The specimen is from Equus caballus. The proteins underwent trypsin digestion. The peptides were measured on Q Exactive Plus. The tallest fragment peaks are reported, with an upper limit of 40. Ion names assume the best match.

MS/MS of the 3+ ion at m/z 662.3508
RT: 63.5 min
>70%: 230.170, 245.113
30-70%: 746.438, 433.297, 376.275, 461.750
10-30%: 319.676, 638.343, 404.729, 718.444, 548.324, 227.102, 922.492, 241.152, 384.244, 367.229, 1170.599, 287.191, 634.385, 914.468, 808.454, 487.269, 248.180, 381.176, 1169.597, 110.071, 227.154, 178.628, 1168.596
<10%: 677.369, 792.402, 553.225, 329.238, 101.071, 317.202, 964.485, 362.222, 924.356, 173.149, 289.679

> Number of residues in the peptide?
Peptide length = 15 residues.

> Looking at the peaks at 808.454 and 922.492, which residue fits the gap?
A difference of 114.038 is observed; it matches asparagine (N), residue mass 114.043.

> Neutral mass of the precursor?
1984.031 Da, found by subtracting 1.00728 from the m/z and multiplying the difference by 3.

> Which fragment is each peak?
376.275: y1 +K[+229.1629] | 433.297: y2 +G | 548.324: y3 +N[+0.9840] | 677.369: y4 +E | 792.402: y5 +D | 964.485: y7 +TA | 367.229: b1 +[+229.1629]-H | 638.343: b4 +VGD | 319.676: b4 2+ | 808.454: b6 +LG | 404.729: b6 2+ | 922.492: b7 +N | 461.750: b7 2+ | 110.071: imm H | 230.170: tag ion

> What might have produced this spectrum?
[+229.1629]-HVGDLGNVTADEN[+0.9840]GK[+229.1629]
P(correct): 0.99